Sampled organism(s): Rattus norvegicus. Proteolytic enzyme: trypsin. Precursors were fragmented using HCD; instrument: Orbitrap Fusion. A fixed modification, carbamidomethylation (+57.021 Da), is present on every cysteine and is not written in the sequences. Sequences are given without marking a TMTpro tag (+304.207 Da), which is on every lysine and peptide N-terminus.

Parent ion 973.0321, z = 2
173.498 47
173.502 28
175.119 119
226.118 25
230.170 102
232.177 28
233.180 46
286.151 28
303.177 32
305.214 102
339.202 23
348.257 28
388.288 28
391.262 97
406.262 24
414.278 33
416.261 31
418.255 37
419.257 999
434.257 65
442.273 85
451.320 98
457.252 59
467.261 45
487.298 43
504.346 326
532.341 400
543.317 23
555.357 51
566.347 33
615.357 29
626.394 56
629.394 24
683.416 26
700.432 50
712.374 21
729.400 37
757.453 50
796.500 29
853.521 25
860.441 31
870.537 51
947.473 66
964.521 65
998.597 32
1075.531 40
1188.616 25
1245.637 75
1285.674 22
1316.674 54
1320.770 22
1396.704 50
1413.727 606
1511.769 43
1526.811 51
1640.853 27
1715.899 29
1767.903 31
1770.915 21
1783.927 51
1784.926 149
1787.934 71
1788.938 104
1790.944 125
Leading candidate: NIPAGLQSMNQALQR
Confidence in the match: 99%
Molecular formula: C76[13C]7H142N24[15N]2O25S | Error: -2.0 ppm | Explained intensity: 69% | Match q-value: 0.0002 | Species: Rattus norvegicus
Assignments: 419.26 (b(1)); 1413.73 (y(13)); 532.34 (b(2)); 504.35 (a(2)); 175.12 (y(1)); 305.21 (cleaved tag); 391.26 (a(1)); 1245.64 (y(11)); 947.47 (y(8)); 964.52 (parent-NH3^2); 1316.67 (y(12)); 1526.81 (y(14)); 870.54 (b(6)); 1396.70 (y(13)-NH3); 700.43 (b(4)); 757.45 (b(5)); 467.26 (int PAGLQ); 487.30 (y(4)); 1075.53 (y(9)); 729.40 (y(6)); 998.60 (b(7)); 303.18 (y(2)); 416.26 (y(3)); 860.44 (y(7)); 615.36 (y(5)); 286.15 (y(2)-NH3); 1188.62 (y(10)); 226.12 (int PAG); 629.39 (b(3)); 339.20 (int IPAG); 712.37 (y(6)-NH3)